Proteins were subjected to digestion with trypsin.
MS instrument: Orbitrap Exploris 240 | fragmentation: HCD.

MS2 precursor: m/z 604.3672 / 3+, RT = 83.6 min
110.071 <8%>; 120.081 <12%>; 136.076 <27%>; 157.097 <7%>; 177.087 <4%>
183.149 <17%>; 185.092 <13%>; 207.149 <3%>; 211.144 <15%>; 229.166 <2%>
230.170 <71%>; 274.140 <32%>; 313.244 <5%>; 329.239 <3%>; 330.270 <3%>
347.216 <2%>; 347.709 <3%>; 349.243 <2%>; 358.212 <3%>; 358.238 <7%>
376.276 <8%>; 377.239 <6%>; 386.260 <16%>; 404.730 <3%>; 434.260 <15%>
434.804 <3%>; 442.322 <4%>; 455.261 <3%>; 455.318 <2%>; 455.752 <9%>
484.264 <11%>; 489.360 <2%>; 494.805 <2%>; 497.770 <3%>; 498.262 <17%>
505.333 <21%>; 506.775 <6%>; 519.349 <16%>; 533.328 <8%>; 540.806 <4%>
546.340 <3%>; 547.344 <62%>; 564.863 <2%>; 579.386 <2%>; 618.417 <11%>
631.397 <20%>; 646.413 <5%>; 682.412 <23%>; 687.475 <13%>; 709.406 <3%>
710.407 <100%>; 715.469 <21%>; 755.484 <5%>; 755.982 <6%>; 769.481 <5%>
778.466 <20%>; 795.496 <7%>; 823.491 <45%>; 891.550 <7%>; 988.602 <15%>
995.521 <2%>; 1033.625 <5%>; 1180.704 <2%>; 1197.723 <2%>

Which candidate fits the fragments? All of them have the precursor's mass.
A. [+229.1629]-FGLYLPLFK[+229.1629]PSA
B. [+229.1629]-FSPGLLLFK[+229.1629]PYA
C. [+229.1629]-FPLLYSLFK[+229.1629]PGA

The peptide is [+229.1629]-FGLYLPLFK[+229.1629]PSA (A).

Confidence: 99%
Ion assignments: 177.09: y2+, 274.14: y3+, 631.40: y4+, 778.47: y5+, 891.55: y6+, 988.60: y7+, 494.81: y7++, 377.24: b1+, 434.26: b2+, 547.34: b3+, 710.41: b4+, 823.49: b5+, 1033.63: b7+, 1180.70: b8+, 769.48: b9++, 349.24: a1+, 519.35: a3+, 682.41: a4+, 795.50: a5+, 157.10: int PS-CO, 183.15: int LP-CO, 185.09: int PS, 211.14: int LP, 358.21: int PLF, 455.32: int K[+229.1629]P, 505.33: int FK[+229.1629], 618.42: int LFK[+229.1629], 715.47: int PLFK[+229.1629], 120.08: immonium F, 136.08: immonium Y, 230.17: cleaved tag